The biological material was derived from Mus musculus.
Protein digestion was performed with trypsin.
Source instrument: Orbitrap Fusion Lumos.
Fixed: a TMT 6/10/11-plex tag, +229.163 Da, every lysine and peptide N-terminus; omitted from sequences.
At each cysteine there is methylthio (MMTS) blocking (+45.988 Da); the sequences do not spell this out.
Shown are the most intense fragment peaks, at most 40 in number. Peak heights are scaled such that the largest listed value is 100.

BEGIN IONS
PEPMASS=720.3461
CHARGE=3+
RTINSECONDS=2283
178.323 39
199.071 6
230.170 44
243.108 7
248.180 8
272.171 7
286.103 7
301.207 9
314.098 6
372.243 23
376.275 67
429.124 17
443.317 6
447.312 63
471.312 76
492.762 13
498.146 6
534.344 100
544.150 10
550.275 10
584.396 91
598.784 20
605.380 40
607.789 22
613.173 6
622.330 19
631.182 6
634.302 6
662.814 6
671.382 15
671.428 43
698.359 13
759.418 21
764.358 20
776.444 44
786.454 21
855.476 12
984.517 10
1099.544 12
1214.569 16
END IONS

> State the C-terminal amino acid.
Lysine [K].

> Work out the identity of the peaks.
  230.170 whole tag
  243.108 int. AGN
  301.207 b1
  372.243 b2
  376.275 y1
  443.317 a3
  447.312 y2
  471.312 b3
  534.344 y3
  584.396 b4
  605.380 y4
  671.428 b5
  759.418 y6-NH3
  776.444 y6
  786.454 b6
  855.476 b7-H3PO4
  984.517 b8-H3PO4
  1099.544 b9-H3PO4
  1214.569 b10-H3PO4

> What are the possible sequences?
* AAVLSDS(ph)EDDAGNASAK	firm, 99%

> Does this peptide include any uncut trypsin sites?
The peptide contains none.

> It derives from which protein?
Protein IWS1 homolog (Iws1, Q8C1D8), residues 339 to 355.

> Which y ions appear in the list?
y1, y2, y3, y4 and y6.

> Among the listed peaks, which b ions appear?
b1, b2, b3, b4, b5 and b6.